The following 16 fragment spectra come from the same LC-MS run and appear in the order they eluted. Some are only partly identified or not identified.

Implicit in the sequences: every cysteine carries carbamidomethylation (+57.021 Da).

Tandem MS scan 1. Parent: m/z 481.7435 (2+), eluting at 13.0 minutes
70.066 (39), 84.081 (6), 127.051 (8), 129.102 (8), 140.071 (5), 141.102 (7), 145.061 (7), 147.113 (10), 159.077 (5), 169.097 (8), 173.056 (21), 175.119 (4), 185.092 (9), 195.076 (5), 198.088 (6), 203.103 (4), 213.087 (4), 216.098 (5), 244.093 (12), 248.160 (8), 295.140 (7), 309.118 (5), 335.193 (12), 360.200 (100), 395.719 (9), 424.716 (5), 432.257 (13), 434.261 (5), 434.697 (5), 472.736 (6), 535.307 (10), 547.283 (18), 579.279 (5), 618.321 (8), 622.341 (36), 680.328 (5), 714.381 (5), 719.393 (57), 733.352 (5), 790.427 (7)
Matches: {"GDAPSTVSTK": "very high"}
Precursor error: +0.8 ppm | Bond coverage: 8 of 9
Peak labels: 360.200 [y7++] | 719.393 [y7] | 70.066 [P immonium] | 622.341 [y6] | 173.056 [b2] | 335.193 [y3] | 244.093 [b3] | 535.307 [y5] | 147.113 [y1] | 185.092 [internal PS] | 395.719 [y8++] | 129.102 [y1-H2O] | 169.097 [internal AP] | 248.160 [y2] | 790.427 [y8] | 145.061 [a2] | 141.102 [internal AP-CO] | 472.736 [parent-H2O++] | 84.081 [K-NH3 immonium] | 216.098 [a3] | 434.261 [y4]

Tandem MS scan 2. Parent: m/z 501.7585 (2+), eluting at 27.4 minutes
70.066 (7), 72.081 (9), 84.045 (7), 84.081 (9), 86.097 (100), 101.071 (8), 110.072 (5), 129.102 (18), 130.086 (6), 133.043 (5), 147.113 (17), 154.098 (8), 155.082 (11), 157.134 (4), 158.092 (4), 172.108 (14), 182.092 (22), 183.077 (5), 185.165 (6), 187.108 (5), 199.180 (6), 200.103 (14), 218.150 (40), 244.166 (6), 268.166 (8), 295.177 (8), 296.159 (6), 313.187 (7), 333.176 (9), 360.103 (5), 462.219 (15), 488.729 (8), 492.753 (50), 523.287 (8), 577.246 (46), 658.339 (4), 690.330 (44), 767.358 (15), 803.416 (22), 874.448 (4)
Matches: {"QAIIDEDAK": "very high"}
Precursor error: -0.5 ppm | Bond coverage: 8 of 8
Peak labels: 86.097 [L/I immonium] | 492.753 [parent-H2O++] | 577.246 [y5] | 690.330 [y6] | 218.150 [y2] | 182.092 [b2-H2O] | 803.416 [y7] | 129.102 [y1-H2O] | 147.113 [y1] | 767.358 [b7-H2O] | 462.219 [y4] | 172.108 [a2] | 200.103 [b2] | 333.176 [y3] | 84.081 [K-NH3 immonium] | 295.177 [b3-H2O] | 101.071 [a1] | 523.287 [b5-H2O] | 313.187 [b3] | 84.045 [E-H2O immonium] | 130.086 [y1-NH3] | 296.159 [b3-NH3] | 183.077 [b2-NH3] | 360.103 [internal DED] | 874.448 [y8]

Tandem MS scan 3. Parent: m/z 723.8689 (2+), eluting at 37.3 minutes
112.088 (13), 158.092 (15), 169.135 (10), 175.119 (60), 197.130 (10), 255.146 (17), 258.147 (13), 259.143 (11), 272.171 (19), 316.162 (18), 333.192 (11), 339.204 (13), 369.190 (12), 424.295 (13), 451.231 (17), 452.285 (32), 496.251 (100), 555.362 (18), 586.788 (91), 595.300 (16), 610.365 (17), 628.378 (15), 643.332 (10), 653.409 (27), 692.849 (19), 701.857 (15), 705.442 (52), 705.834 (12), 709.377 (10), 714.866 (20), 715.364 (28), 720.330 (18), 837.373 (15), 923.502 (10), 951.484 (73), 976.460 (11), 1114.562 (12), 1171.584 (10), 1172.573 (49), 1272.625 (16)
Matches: {"SGLPVRDPEYGTR": "very high"}
Precursor error: -2.1 ppm | Bond coverage: 6 of 12
Peak labels: 496.251 [y4] | 586.788 [y10-NH3++] | 951.484 [b9] | 175.119 [y1] | 1172.573 [y10-NH3] | 715.364 [parent-NH3++] | 714.866 [parent-H2O++] | 316.162 [y3-NH3] | 610.365 [b6] | 1272.625 [b12] | 595.300 [y10++] | 837.373 [y7] | 158.092 [y1-NH3] | 258.147 [b3] | 112.088 [R-NH3 immonium] | 1114.562 [b10] | 369.190 [internal RDP] | 976.460 [y8-NH3] | 333.192 [y3] | 259.143 [y2-NH3] | 197.130 [internal PV] | 169.135 [internal PV-CO] | 1171.584 [b11] | 643.332 [y11-NH3++]

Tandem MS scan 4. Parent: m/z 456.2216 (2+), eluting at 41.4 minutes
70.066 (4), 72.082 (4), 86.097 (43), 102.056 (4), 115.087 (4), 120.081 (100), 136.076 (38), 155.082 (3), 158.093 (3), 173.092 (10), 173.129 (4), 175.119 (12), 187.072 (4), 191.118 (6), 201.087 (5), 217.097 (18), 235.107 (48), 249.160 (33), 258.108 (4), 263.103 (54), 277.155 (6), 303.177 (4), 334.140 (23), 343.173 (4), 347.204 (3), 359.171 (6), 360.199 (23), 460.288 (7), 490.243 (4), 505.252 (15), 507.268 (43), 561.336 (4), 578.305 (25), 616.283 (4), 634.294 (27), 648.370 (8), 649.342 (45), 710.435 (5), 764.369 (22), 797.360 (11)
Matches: {"FDAAFGGAR": "very high"}
Precursor error: -1.2 ppm | Bond coverage: 7 of 8
Peak labels: 120.081 [F immonium] | 263.103 [b2] | 235.107 [a2] | 649.342 [y7] | 507.268 [y5] | 578.305 [y6] | 334.140 [b3] | 360.199 [y4] | 764.369 [y8] | 175.119 [y1] | 490.243 [y5-NH3] | 258.108 [internal DAA] | 187.072 [internal DA] | 343.173 [y4-NH3] | 303.177 [y3] | 158.093 [y1-NH3]

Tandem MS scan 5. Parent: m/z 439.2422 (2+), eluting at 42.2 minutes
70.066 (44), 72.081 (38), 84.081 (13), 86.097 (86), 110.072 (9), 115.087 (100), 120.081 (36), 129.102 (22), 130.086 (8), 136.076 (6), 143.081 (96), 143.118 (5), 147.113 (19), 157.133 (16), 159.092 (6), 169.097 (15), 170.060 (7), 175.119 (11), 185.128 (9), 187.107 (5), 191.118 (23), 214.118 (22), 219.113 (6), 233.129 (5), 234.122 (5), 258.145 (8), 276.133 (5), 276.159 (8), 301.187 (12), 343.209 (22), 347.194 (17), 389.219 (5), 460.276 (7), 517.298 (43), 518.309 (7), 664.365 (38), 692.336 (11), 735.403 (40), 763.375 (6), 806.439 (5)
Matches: {"AAAFGLAEK": "very high"}
Precursor error: -0.8 ppm | Bond coverage: 7 of 8
Peak labels: 115.087 [a2] | 143.081 [b2] | 86.097 [L/I immonium] | 517.298 [y5] | 735.403 [y7] | 664.365 [y6] | 120.081 [F immonium] | 191.118 [internal AF-CO] | 214.118 [b3] | 129.102 [y1-H2O] | 147.113 [y1] | 347.194 [y3] | 157.133 [internal LA-CO] | 84.081 [K-NH3 immonium] | 185.128 [internal LA] | 130.086 [y1-NH3] | 258.145 [y2-H2O] | 460.276 [y4] | 219.113 [internal AF] | 276.133 [internal AFG] | 806.439 [y8] | 389.219 [internal AFGL]

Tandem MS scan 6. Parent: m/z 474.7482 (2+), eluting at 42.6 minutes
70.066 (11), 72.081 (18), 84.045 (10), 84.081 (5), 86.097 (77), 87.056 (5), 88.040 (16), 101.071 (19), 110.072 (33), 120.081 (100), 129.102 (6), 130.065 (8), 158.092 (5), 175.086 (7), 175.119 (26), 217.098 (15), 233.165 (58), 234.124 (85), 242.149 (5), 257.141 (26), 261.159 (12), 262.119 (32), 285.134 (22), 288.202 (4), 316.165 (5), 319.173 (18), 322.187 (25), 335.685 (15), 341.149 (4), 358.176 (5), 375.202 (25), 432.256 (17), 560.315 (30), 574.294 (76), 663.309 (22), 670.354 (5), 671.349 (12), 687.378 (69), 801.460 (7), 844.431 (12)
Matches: {"NFLVGNER": "moderate"}
Peak labels: 120.081 [F immonium] | 234.124 [a2] | 86.097 [L/I immonium] | 574.294 [y5] | 687.378 [y6] | 233.165 [internal FL-CO] | 262.119 [b2] | 175.119 [y1] | 375.202 [b3] | 72.081 [V immonium] | 261.159 [internal FL] | 84.045 [E-H2O immonium] | 670.354 [y6-NH3] | 158.092 [y1-NH3] | 87.056 [a1] | 358.176 [b3-NH3]

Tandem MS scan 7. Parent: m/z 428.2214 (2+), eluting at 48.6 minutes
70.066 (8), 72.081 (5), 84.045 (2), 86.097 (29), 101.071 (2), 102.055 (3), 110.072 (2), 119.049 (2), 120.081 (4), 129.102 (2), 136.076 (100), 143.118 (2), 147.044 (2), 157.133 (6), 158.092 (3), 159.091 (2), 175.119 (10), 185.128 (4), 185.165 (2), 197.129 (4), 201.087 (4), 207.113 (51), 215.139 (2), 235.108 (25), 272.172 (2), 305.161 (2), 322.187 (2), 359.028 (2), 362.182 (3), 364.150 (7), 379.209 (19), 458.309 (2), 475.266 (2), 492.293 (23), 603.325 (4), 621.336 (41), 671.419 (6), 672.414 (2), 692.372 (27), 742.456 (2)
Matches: {"YAELGFR": "very high"}
Precursor error: -0.5 ppm | Bond coverage: 6 of 6
Peak labels: 136.076 [Y immonium] | 207.113 [a2] | 621.336 [y5] | 86.097 [L/I immonium] | 692.372 [y6] | 235.108 [b2] | 492.293 [y4] | 379.209 [y3] | 175.119 [y1] | 364.150 [b3] | 603.325 [y5-H2O] | 120.081 [F immonium] | 201.087 [internal AE] | 102.055 [E immonium] | 362.182 [y3-NH3] | 158.092 [y1-NH3] | 322.187 [y2] | 84.045 [E-H2O immonium] | 475.266 [y4-NH3] | 305.161 [y2-NH3]

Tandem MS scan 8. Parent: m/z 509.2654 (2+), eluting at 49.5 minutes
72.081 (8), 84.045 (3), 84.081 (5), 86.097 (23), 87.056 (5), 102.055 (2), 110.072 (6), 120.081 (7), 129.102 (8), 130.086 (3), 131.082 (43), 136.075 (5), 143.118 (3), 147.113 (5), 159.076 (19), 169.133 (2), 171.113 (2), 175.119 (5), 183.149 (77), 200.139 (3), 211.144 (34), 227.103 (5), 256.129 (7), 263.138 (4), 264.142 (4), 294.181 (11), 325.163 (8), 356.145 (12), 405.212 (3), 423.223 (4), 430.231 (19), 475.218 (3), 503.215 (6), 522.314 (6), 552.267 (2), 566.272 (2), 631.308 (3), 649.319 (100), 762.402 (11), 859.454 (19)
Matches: {"SAPLPEEFK": "very high"}
Precursor error: -1.6 ppm | Bond coverage: 7 of 8
Peak labels: 649.319 [y5] | 183.149 [internal PL-CO] | 131.082 [a2] | 211.144 [internal PL] | 86.097 [L/I immonium] | 159.076 [b2] | 859.454 [y7] | 430.231 [y7++] | 356.145 [internal PEE] | 762.402 [y6] | 294.181 [y2] | 325.163 [y5++] | 129.102 [y1-H2O] | 120.081 [F immonium] | 256.129 [b3] | 503.215 [internal PEEF] | 227.103 [internal PE] | 147.113 [y1] | 84.081 [K-NH3 immonium] | 423.223 [y3] | 631.308 [y5-H2O] | 84.045 [E-H2O immonium] | 405.212 [y3-H2O] | 130.086 [y1-NH3] | 102.055 [E immonium] | 552.267 [y4]

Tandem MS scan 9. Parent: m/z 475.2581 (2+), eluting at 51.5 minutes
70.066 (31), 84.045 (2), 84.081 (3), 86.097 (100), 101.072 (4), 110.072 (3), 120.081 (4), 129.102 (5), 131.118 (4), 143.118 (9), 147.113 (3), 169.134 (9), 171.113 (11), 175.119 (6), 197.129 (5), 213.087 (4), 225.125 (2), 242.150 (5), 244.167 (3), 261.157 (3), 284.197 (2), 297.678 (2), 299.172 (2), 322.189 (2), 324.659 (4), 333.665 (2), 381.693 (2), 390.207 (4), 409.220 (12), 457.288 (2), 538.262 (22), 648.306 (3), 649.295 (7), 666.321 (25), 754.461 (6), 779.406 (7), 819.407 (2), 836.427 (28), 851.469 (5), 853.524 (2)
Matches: {"LGLQESFR": "very high"}
Precursor error: -1.3 ppm | Bond coverage: 7 of 7
Peak labels: 86.097 [L/I immonium] | 836.427 [y7] | 666.321 [y5] | 538.262 [y4] | 409.220 [y3] | 171.113 [b2] | 143.118 [a2] | 649.295 [y5-NH3] | 779.406 [y6] | 175.119 [y1] | 242.150 [internal LQ] | 101.072 [Q immonium] | 390.207 [y6++] | 120.081 [F immonium] | 324.659 [y5-H2O++] | 648.306 [y5-H2O] | 84.045 [E-H2O immonium] | 284.197 [b3] | 381.693 [y6-NH3++] | 819.407 [y7-NH3] | 322.189 [y2] | 333.665 [y5++] | 299.172 [internal GLQ]

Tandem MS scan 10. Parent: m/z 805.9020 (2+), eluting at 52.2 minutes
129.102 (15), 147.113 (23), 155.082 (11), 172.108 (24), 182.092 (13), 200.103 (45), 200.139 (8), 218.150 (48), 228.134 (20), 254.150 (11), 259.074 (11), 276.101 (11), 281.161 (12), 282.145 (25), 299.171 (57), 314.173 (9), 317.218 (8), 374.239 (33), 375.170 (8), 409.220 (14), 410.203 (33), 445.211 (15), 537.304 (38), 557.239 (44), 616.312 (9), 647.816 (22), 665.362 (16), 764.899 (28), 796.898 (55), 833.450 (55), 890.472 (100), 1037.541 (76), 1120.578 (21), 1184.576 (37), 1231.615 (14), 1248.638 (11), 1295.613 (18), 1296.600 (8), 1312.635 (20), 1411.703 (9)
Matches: {"QAVQM[Oxidation]FGPAQYGVAK": "very high"}
Precursor error: -1.7 ppm | Bond coverage: 12 of 14
Peak labels: 890.472 [y9] | 1037.541 [y10] | 299.171 [b3] | 796.898 [parent-H2O++] | 833.450 [y8] | 218.150 [y2] | 200.103 [b2] | 557.239 [b5-NH3] | 537.304 [y5] | 1184.576 [y11] | 410.203 [b4-NH3] | 374.239 [y4] | 282.145 [b3-NH3] | 172.108 [a2] | 147.113 [y1] | 1120.578 [y11-CH4SO] | 1312.635 [y12] | 228.134 [internal VQ] | 1295.613 [y12-NH3] | 665.362 [y6] | 129.102 [y1-H2O] | 409.220 [b4-H2O] | 182.092 [b2-H2O] | 281.161 [b3-H2O] | 276.101 [internal QM[Oxidation]] | 155.082 [internal GP] | 1248.638 [y12-CH4SO] | 1411.703 [y13] | 616.312 [internal PAQYGV] | 375.170 [internal VQM[Oxidation]] | 200.139 [y2-H2O] | 317.218 [y3]

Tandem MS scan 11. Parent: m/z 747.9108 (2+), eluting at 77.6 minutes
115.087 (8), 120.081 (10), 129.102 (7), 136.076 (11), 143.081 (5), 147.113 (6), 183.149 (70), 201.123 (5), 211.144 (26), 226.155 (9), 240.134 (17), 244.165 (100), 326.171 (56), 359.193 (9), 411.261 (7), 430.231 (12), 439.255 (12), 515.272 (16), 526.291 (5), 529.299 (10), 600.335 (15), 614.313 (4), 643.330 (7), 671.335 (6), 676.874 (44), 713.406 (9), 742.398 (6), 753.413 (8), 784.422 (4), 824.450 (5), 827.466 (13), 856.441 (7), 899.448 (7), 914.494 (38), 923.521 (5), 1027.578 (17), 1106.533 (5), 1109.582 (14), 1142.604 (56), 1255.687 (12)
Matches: {"AAPIDLSNLAVADPK": "very high"}
Precursor error: -1.3 ppm | Bond coverage: 12 of 14
Peak labels: 244.165 [y2] | 183.149 [internal PI-CO] | 326.171 [internal PID] | 1142.604 [y11] | 676.874 [y13++] | 914.494 [y9] | 211.144 [internal PI] | 240.134 [b3] | 1027.578 [y10] | 600.335 [y6] | 827.466 [y8] | 439.255 [internal PIDL] | 430.231 [y4] | 1255.687 [y12] | 529.299 [y5] | 359.193 [y3] | 226.155 [y2-H2O] | 115.087 [a2] | 129.102 [y1-H2O] | 147.113 [y1] | 143.081 [b2] | 201.123 [internal LS]

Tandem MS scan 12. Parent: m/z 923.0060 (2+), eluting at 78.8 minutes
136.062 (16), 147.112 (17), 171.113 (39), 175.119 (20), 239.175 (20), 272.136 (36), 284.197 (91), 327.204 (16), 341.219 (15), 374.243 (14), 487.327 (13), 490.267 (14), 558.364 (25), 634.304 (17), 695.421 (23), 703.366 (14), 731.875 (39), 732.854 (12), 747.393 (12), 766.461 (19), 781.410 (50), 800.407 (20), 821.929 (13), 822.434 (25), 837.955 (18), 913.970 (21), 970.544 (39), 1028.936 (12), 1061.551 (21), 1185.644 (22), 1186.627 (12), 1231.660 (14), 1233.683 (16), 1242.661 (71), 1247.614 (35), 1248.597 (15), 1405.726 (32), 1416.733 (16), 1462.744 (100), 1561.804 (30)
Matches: {"VAIVGYGSQGFAHALNLK": "very high"}
Precursor error: +1.6 ppm | Bond coverage: 14 of 17
Peak labels: 1462.744 [y14] | 284.197 [b3] | 1242.661 [y12] | 781.410 [y15++] | 171.113 [b2] | 970.544 [y9] | 731.875 [y14++] | 1405.726 [y13] | 1561.804 [y15] | 558.364 [y5] | 695.421 [y6] | 1185.644 [y11] | 1061.551 [b11-H2O] | 766.461 [y7] | 837.955 [y16++] | 147.112 [y1] | 341.219 [internal LNL] | 703.366 [y13++] | 374.243 [y3] | 487.327 [y4] | 747.393 [b8]

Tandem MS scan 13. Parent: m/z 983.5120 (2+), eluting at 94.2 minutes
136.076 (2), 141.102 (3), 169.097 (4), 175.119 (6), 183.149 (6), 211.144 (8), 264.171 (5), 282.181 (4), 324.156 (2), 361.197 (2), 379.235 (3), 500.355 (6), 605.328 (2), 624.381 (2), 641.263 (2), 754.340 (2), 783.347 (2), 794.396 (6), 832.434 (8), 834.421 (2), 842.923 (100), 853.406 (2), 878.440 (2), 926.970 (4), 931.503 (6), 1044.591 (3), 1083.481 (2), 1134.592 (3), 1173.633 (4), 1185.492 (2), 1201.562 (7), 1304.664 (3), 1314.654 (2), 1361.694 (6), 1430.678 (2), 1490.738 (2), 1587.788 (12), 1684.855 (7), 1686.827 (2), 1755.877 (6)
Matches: {"LPAPPEGMEIVGCDVIIR": "very high"}
Precursor error: +1.6 ppm | Bond coverage: 13 of 17
Peak labels: 842.923 [y15++] | 1587.788 [y14] | 832.434 [y7] | 211.144 [b2] | 1684.855 [y15] | 175.119 [y1] | 183.149 [a2] | 931.503 [y8] | 500.355 [y4] | 794.396 [y14++] | 1361.694 [y12] | 1755.877 [y16] | 264.171 [b3-H2O] | 1173.633 [y10] | 169.097 [internal PA] | 926.970 [y17++] | 282.181 [b3] | 379.235 [b4] | 141.102 [internal PA-CO] | 1044.591 [y9] | 1304.664 [y11] | 1134.592 [b11] | 878.440 [y16++] | 324.156 [internal PPE] | 641.263 [internal PPEGME] | 1490.738 [y13] | 605.328 [b6]

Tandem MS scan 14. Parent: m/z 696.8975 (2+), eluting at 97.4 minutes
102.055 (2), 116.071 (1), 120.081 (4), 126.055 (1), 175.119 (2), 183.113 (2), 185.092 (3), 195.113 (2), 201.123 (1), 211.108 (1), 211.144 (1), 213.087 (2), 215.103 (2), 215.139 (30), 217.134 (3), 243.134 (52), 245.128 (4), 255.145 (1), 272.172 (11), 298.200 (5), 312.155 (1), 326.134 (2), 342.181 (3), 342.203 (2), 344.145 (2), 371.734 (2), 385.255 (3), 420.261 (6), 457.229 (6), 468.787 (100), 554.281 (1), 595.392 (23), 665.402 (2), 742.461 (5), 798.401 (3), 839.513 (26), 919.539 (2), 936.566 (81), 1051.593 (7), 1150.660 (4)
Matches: {"LEVDPPFPIIPR": "very high"}
Precursor error: -0.6 ppm | Bond coverage: 9 of 11
Peak labels: 468.787 [y8++] | 936.566 [y8] | 243.134 [b2] | 215.139 [a2] | 839.513 [y7] | 595.392 [y5] | 272.172 [y2] | 1051.593 [y9] | 420.261 [y7++] | 457.229 [b4] | 742.461 [y6] | 120.081 [F immonium] | 1150.660 [y10] | 245.128 [internal PF] | 217.134 [internal PF-CO] | 342.181 [internal PPF] | 185.092 [internal DP-CO] | 798.401 [b7] | 385.255 [y3] | 371.734 [y6++] | 326.134 [internal EVD-H2O] | 665.402 [internal PPFPII] | 344.145 [internal EVD] | 919.539 [y8-NH3] | 102.055 [E immonium] | 213.087 [internal DP] | 342.203 [b3] | 215.103 [internal VD] | 175.119 [y1] | 195.113 [internal PP] | 554.281 [b5] | 211.144 [internal PI] | 312.155 [internal VDP] | 255.145 [y2-NH3]

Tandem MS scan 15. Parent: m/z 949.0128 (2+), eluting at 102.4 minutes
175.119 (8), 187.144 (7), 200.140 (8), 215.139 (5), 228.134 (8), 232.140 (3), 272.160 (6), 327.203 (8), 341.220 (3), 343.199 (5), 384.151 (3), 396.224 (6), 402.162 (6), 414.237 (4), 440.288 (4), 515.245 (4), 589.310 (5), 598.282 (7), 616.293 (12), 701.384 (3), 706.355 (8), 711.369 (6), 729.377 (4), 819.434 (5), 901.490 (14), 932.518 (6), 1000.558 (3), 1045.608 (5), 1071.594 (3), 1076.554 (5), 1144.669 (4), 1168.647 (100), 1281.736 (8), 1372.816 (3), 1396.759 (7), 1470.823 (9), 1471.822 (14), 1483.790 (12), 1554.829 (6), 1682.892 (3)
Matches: {"TLGAASDIPAVGAAIWIDR": "very high"}
Precursor error: +0.3 ppm | Bond coverage: 12 of 18
Peak labels: 1168.647 [y11] | 901.490 [y8] | 616.293 [b7] | 1483.790 [y14] | 175.119 [y1] | 228.134 [internal AVG] | 1281.736 [y12] | 187.144 [a2] | 598.282 [b7-H2O] | 1396.759 [y13] | 272.160 [b3] | 1554.829 [y15] | 396.224 [b5-H2O] | 711.369 [b8-H2O] | 589.310 [y4] | 215.139 [b2] | 343.199 [b4] | 414.237 [b5] | 729.377 [b8] | 1071.594 [y10] | 1000.558 [y9] | 701.384 [a8] | 1682.892 [y17]

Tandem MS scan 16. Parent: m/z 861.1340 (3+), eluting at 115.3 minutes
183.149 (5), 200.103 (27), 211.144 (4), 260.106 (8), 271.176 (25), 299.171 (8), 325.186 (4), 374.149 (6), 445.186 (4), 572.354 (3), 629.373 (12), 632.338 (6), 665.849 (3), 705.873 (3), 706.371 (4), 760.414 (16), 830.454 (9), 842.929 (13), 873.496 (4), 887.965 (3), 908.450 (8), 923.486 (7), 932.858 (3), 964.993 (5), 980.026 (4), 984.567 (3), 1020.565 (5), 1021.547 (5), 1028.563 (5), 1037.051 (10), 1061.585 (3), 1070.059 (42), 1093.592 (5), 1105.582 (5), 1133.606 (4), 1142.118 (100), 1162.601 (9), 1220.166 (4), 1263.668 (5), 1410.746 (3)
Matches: {"AAGVPINLADRPALSDFIMGAIVNR": "very high"}
Precursor error: -1.7 ppm | Bond coverage: 14 of 24
Peak labels: 1142.118 [y21++] | 200.103 [b3] | 271.176 [a4] | 760.414 [y7] | 629.373 [y6] | 1037.051 [y19++] | 830.454 [y15++] | 260.106 [internal MGA] | 299.171 [b4] | 923.486 [y17++] | 1020.565 [y9] | 1093.592 [y20++] | 183.149 [internal PI-CO] | 980.026 [y18++] | 211.144 [internal PI] | 1133.606 [y21-NH3++] | 873.496 [y8] | 325.186 [internal PIN] | 1220.166 [y23++] | 887.965 [y16++] | 572.354 [y5]

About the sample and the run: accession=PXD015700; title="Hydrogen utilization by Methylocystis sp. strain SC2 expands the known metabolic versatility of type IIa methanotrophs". Species of origin: Methylocystis hydrogenophila. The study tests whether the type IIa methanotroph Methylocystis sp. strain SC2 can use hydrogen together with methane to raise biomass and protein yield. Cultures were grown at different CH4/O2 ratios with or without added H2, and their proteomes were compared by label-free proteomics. Conditions of this sample: strain: SC2; material: cells. enzyme=trypsin. Spectrometer: Q Exactive.